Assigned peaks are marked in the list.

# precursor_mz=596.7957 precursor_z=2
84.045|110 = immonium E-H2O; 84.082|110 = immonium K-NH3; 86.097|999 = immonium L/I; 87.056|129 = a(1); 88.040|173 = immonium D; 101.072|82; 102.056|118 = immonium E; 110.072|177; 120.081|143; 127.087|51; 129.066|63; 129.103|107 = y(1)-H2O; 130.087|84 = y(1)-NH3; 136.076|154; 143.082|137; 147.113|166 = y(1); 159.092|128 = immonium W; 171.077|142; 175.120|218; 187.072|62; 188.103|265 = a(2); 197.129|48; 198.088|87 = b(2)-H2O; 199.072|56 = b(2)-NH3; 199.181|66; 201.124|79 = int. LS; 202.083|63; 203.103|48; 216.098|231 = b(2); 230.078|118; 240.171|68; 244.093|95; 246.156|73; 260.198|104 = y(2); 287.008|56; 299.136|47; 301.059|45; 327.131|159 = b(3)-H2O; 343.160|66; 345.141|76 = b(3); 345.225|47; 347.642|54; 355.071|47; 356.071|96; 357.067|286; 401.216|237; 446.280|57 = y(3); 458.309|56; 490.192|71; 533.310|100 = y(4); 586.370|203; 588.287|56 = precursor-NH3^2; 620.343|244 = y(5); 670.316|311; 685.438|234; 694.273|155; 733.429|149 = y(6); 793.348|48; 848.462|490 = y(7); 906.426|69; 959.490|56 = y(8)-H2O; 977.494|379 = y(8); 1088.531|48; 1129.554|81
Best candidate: NTEDLSSWLK (99%)
Error: -0.3 ppm; Intensity explained: 54%; Bonds covered: 8 of 9; Species: Enterobacter cloacae

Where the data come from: Species: Enterobacter cloacae. Sample conditions: strain: ATCC 23355; material: cell lysate; extract: streptavidin enrichment of click-labelled proteins. The enzyme used for digestion was trypsin. Acquisition was done on Q Exactive Plus. Charge deconvolution was applied to those fragments whose charge was readable.